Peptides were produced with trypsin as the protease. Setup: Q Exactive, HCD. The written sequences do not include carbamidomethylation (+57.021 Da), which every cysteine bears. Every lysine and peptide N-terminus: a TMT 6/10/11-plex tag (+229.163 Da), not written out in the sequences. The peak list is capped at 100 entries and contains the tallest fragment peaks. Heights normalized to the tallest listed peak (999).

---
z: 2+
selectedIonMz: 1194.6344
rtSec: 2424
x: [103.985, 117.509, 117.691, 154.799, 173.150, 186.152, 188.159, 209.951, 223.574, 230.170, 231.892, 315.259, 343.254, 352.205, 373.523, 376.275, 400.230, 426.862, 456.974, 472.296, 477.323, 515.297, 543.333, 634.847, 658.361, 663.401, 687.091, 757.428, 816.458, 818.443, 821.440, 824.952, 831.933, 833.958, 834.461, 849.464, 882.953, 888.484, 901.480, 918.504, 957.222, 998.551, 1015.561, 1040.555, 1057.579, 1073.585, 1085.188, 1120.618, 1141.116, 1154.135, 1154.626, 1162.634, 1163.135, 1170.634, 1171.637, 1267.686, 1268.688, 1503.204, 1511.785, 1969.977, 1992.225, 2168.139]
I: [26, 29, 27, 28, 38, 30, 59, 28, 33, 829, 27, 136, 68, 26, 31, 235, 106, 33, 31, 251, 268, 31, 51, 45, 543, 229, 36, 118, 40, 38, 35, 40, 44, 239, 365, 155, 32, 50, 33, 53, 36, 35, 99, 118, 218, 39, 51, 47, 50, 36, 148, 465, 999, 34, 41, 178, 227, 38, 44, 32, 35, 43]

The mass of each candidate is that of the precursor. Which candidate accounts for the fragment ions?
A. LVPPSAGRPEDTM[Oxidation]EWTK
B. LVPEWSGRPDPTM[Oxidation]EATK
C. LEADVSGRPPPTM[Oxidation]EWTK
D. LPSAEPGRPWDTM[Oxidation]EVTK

Which one? C, LEADVSGRPPPTM[Oxidation]EWTK. Counting the matched b and y ions gives 4 for A, 4 for B, 11 for C and 3 for D.

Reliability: 99%
Explained peaks: precursor-CH4SO++ isotope at 1163.135 | tag ion at 230.170 | b4 at 658.361 | precursor-CH4SO++ at 1162.634 | y2 at 477.323 | b2 at 472.296 | y1 at 376.275 | y3 at 663.401 | y9-CH4SO isotope at 1268.688 | b8 at 1057.579 | y9-CH4SO at 1267.686 | b9 at 1154.626 | a1 at 315.259 | b8-NH3 at 1040.555 | b5 at 757.428 | internal VSGR at 400.230 | b1 at 343.254 | b3 at 543.333 | y8-CH4SO isotope at 1171.637 | y7-CH4SO at 1073.585 | y8-CH4SO at 1170.634 | b7 at 901.480